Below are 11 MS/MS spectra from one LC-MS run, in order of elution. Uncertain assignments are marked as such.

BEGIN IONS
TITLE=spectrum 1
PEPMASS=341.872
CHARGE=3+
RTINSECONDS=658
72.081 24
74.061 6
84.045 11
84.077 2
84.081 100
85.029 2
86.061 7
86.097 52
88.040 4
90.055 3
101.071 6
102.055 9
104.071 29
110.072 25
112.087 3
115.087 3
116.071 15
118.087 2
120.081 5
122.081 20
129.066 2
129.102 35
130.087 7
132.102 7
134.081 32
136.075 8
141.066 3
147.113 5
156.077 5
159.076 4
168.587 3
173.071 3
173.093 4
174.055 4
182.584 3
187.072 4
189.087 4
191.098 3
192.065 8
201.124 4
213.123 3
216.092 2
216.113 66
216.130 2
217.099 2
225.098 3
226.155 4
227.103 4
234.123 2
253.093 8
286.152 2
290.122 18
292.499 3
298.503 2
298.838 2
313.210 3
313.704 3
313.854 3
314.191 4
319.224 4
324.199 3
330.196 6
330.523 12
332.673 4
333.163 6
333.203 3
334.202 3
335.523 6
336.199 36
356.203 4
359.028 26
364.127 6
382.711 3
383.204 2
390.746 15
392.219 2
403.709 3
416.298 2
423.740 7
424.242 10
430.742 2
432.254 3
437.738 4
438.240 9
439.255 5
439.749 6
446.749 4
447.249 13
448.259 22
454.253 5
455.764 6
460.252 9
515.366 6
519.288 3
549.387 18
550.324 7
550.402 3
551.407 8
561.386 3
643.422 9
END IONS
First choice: KDHQVRKL 0.90
Marked peaks: 132.10: y1 +L, 416.30: y3 +RK, 515.37: y4 +V, 643.42: y5 +Q, 390.75: y6 2+ +H, 448.26: y7 2+ +D, 191.10: b3 2+ +KDH, 382.71: b6 2+ +QVR, 313.70: y5-NH3 2+, 439.26: y7-H2O 2+, 439.75: y7-NH3 2+, 227.10: b2-NH3, 182.58: b3-NH3 2+, 336.20: precursor-NH3 3+, 72.08: imm(V), 84.05: imm(Q-NH3), 84.08: imm(K-NH3), 86.10: imm(L/I), 88.04: imm(D), 101.07: imm(Q), 110.07: imm(H), 112.09: imm(R-NH3)

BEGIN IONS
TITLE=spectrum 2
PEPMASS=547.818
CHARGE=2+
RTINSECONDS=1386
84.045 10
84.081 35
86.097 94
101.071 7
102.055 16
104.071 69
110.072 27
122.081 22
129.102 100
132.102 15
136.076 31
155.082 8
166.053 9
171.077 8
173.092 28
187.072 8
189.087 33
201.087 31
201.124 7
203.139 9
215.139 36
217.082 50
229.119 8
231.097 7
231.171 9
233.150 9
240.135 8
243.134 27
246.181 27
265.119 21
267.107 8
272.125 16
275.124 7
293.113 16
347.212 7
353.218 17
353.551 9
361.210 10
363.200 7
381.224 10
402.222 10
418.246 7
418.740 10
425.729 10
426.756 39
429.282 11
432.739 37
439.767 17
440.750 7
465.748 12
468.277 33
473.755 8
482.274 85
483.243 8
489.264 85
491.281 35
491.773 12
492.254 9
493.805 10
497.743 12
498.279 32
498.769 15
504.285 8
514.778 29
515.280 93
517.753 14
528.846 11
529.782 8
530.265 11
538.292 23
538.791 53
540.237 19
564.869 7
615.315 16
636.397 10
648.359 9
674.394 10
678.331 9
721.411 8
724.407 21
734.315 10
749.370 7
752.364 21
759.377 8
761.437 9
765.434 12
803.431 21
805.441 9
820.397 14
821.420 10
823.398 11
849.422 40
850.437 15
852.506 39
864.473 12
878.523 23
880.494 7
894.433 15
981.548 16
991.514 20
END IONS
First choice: IEKARHEVL 0.90
Marked peaks: 132.10: y1 +L, 231.17: y2 +V, 724.41: y6, 852.51: y7 +K, 426.76: y7 2+, 981.55: y8 +E, 491.28: y8 2+, 243.13: b2 +IE, 864.47: b7, 432.74: b7 2+, 482.27: b8 2+ +V, 240.14: y4-H2O 2+, 418.25: y7-NH3 2+, 353.22: b3-H2O, 473.76: b8-NH3 2+, 215.14: a2, 84.05: imm(E-H2O), 84.08: imm(K-NH3), 86.10: imm(L/I), 102.06: imm(E), 110.07: imm(H)

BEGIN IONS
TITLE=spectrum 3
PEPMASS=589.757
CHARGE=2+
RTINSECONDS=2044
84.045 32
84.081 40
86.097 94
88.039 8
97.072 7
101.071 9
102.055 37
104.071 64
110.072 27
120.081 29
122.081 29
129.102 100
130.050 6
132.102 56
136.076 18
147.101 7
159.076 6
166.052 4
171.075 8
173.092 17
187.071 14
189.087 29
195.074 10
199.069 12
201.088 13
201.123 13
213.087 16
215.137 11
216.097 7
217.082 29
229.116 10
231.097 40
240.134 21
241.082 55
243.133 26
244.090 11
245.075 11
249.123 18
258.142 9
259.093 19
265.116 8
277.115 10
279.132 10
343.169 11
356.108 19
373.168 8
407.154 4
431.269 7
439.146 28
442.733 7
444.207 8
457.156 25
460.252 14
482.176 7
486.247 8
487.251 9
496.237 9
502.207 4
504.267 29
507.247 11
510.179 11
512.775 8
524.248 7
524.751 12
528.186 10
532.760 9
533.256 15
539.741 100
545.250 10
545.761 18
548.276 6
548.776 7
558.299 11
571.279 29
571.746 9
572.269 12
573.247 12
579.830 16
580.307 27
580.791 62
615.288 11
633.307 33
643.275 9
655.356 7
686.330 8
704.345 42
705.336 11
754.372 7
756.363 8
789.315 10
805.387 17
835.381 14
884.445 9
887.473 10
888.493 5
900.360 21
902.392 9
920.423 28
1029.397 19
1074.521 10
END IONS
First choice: EEDTAEKDEL 0.99
Marked peaks: 132.10: y1 +L, 504.27: y4 +KDE, 633.31: y5 +E, 704.35: y6 +A, 805.39: y7 +T, 920.42: y8 +D, 259.09: b2 +EE, 243.13: y2-H2O, 686.33: y6-H2O, 241.08: b2-H2O, 356.11: b3-H2O, 457.16: b4-H2O, 900.36: b8-H2O, 1029.40: b9-H2O, 102.06: a1, 231.10: a2, 444.21: internal AEKD, 84.05: imm(E-H2O), 84.08: imm(K-NH3), 86.10: imm(L/I), 88.04: imm(D)

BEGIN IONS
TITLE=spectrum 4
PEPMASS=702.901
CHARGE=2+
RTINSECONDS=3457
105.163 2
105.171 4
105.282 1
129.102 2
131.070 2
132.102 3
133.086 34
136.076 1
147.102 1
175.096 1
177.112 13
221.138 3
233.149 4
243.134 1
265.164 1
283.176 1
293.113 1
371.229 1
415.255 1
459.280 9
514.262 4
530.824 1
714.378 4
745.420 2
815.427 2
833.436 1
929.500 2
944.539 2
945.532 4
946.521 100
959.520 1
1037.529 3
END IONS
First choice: no peptide assigned

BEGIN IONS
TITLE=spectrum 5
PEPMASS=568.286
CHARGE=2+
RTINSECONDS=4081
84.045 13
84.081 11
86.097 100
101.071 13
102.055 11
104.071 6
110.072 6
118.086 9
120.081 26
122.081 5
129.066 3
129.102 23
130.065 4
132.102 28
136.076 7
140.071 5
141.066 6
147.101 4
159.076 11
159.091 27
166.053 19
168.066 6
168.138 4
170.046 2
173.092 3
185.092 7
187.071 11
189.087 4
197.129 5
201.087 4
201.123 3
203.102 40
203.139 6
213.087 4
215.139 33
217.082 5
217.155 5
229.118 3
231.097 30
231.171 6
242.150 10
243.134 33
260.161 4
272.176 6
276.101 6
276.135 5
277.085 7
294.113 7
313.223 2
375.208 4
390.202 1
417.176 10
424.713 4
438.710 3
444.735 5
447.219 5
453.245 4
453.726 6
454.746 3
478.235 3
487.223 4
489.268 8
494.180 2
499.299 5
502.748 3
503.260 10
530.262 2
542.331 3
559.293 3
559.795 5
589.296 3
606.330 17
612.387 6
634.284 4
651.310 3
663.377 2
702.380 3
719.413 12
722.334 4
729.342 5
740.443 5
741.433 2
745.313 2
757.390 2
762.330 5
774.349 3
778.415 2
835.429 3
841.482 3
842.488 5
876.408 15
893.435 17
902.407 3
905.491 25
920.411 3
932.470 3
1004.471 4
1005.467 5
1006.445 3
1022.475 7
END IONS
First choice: LEDDKGAFQL 0.95
Marked peaks: 132.10: y1 +L, 260.16: y2 +Q, 663.38: y6, 778.42: y7 +D, 893.44: y8 +D, 447.22: y8 2+, 1022.48: y9 +E, 243.13: b2 +LE, 729.34: b7, 876.41: b8 +F, 438.71: b8 2+, 1004.47: b9 +Q, 242.15: y2-H2O, 390.20: y3-NH3, 1005.47: y9-NH3, 215.14: a2, 276.14: internal GAF, 84.05: imm(E-H2O), 84.08: imm(K-NH3), 86.10: imm(L/I), 101.07: imm(Q), 102.06: imm(E), 120.08: imm(F)

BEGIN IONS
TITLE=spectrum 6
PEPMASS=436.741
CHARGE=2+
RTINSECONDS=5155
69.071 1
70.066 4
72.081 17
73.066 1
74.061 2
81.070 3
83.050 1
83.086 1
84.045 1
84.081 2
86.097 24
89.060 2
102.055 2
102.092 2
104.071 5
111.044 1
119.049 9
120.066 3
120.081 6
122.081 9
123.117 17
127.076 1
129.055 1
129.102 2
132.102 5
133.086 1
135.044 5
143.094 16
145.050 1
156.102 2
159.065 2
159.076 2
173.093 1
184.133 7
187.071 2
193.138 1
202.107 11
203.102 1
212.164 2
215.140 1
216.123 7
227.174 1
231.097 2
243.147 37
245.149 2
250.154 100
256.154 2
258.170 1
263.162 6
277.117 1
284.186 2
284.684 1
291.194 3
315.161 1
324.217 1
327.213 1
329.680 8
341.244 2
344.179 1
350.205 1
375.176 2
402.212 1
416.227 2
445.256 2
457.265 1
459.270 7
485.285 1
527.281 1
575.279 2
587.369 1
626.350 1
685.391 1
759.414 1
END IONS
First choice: no confident match

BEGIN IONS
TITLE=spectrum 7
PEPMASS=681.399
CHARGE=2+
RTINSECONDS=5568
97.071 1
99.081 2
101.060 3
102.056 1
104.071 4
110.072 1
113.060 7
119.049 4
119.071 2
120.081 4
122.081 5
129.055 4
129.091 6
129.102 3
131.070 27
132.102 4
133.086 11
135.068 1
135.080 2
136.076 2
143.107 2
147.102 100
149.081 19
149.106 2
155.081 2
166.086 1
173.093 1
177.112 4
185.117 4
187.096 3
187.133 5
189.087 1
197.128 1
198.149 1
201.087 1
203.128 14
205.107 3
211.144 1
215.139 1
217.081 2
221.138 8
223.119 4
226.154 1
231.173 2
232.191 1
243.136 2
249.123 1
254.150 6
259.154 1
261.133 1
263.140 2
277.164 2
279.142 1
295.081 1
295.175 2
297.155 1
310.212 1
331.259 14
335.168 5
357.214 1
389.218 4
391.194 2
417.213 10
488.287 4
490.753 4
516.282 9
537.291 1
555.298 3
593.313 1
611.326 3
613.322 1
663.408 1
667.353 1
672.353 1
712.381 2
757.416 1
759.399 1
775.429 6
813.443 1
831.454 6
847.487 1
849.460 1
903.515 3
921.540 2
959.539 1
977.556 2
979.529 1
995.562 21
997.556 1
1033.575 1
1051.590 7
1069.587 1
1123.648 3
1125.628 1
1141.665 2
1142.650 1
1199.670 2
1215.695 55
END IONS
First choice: unassigned

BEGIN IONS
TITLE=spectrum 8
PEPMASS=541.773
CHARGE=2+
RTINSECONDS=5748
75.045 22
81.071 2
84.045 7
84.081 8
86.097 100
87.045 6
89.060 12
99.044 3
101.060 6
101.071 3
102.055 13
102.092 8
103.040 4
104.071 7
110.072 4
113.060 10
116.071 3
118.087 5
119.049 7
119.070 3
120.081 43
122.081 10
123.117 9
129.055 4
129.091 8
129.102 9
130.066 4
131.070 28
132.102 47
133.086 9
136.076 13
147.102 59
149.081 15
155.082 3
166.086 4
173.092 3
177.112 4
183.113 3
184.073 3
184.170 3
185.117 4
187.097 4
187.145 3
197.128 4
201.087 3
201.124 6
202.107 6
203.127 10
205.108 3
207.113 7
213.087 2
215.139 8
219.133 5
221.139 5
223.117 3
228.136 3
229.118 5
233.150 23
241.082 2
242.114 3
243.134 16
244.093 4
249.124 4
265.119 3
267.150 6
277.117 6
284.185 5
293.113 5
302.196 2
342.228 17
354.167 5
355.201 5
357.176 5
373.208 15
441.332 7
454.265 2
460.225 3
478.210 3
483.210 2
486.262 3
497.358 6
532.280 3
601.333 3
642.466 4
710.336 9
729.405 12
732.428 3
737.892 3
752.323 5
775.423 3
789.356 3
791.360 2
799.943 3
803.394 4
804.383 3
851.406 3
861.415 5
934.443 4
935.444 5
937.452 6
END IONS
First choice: (-17.03)-QELENLPGSL 0.75; alternatively another sequence or form 0.25
Marked peaks: 132.10: y1 +L, 219.13: y2 +S, 373.21: y4 +PG, 241.08: b2 +(-17.03)-QE, 354.17: b3 +L, 483.21: b4 +E, 710.34: b6 +NL, 201.12: y2-H2O, 355.20: y4-H2O, 84.05: a1, 213.09: a2, 242.11: internal PGS, 357.18: internal LEN, 86.10: imm(L/I), 101.07: imm(Q), 102.06: imm(E)

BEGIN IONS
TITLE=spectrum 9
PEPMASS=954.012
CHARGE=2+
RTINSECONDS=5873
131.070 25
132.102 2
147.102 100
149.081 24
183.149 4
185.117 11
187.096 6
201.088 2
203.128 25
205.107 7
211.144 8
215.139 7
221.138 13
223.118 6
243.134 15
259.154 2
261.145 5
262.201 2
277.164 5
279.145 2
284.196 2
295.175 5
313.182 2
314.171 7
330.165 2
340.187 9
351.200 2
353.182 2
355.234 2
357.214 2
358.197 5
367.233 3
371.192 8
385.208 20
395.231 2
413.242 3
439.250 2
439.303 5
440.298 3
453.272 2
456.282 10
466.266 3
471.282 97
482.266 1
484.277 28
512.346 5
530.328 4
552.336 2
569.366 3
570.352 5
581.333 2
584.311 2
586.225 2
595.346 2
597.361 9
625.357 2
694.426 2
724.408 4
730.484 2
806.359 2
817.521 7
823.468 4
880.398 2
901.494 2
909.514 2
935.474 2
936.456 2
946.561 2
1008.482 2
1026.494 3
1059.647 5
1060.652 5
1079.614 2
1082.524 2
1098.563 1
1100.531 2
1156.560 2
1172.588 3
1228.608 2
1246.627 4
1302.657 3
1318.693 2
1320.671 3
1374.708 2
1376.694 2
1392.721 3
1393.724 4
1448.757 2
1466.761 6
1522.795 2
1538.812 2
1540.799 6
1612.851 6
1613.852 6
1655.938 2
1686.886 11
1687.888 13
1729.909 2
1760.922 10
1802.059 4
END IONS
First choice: no peptide assigned

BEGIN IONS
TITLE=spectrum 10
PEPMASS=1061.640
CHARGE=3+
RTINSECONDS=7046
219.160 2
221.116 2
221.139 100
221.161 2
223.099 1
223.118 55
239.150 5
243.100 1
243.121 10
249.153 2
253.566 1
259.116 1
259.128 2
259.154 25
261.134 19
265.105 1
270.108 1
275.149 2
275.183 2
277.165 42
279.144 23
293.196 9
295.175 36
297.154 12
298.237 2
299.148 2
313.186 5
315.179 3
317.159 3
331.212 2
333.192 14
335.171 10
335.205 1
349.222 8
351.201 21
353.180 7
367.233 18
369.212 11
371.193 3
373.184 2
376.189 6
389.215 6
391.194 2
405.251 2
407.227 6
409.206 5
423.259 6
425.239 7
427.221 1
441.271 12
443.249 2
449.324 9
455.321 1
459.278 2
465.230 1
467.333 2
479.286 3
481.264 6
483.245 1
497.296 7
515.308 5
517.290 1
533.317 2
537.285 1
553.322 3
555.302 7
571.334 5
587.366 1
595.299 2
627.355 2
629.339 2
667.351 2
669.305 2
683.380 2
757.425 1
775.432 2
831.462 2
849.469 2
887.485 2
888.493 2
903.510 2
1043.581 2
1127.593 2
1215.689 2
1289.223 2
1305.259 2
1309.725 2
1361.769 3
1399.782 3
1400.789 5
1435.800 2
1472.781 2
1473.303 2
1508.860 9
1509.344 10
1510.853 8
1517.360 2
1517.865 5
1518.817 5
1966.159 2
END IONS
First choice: unidentified

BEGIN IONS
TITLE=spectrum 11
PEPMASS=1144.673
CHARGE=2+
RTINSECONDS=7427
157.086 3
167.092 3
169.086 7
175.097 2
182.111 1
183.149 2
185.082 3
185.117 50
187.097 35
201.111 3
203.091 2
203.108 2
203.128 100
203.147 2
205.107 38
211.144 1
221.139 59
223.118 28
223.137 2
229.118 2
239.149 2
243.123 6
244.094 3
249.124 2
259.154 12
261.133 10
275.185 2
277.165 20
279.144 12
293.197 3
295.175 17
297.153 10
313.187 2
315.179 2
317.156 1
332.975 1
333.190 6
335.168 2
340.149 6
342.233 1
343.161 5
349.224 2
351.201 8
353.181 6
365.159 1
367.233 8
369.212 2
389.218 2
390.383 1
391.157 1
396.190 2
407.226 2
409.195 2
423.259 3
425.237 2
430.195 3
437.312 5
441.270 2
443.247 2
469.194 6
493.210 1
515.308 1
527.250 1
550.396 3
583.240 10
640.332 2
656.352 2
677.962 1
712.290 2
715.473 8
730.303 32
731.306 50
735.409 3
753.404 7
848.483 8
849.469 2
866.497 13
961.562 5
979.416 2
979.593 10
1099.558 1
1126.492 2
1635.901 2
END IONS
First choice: unidentified

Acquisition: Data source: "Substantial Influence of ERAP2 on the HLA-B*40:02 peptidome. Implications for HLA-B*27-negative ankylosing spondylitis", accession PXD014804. Sample origin: Homo sapiens. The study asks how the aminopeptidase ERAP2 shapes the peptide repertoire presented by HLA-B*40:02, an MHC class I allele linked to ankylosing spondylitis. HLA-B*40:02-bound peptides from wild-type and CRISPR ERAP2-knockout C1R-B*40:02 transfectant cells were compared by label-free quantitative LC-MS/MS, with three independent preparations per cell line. Sample details: strain: HMy2.C1R transfected with HLA-B*40:02; material: B lymphoblastoid cells; extract: HLA class I-bound peptides (W6/32 immunoaffinity, acid elution). Keep in mind that nobody digested this sample with a protease before measuring it. For these measurements the instrument was Q Exactive and fragmentation was done by HCD.